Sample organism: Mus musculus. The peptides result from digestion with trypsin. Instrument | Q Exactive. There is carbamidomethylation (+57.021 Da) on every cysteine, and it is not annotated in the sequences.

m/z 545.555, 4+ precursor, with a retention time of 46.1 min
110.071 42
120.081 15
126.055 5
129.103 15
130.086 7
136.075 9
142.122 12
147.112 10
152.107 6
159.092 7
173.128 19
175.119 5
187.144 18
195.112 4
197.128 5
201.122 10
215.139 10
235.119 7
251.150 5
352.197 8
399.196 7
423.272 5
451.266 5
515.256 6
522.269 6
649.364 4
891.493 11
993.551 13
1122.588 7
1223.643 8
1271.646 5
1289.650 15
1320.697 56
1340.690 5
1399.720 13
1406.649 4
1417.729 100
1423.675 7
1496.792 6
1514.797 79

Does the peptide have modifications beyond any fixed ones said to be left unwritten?
No.

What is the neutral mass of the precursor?
M = (m/z − 1.00728) × 4 = 2178.191 Da.

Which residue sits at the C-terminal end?
K, lysine.

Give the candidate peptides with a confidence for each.
LTVTLHPPPTETTLRPMFK
Match confidence: secure
Alternatives: none close

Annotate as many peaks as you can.
- y_1, 147.112
- y_4, 522.269
- y_8, 993.551
- y_9, 1122.588
- y_10, 1223.643
- y_11, 1320.697
- y_12, 1417.729
- y_13, 1514.797
- b_2, 215.139
- y_1-18, 129.103
- y_1-17, 130.086
- y_12-18, 1399.720
- y_13-18, 1496.792
- b_2-18, 197.128
- a_2, 187.144
- int TV-28, 173.128
- int PP, 195.112
- int TV, 201.122
- int HP, 235.119
- int LH, 251.150
- int TLH, 352.197
- int VTLH, 451.266
- immonium H, 110.071
- immonium F, 120.081

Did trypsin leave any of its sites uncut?
There are none.

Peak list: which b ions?
b2.

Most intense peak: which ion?
Identity of m/z 1417.729: y_12 - the last 12 residues (PPTETTLRPMFK), charge 1+.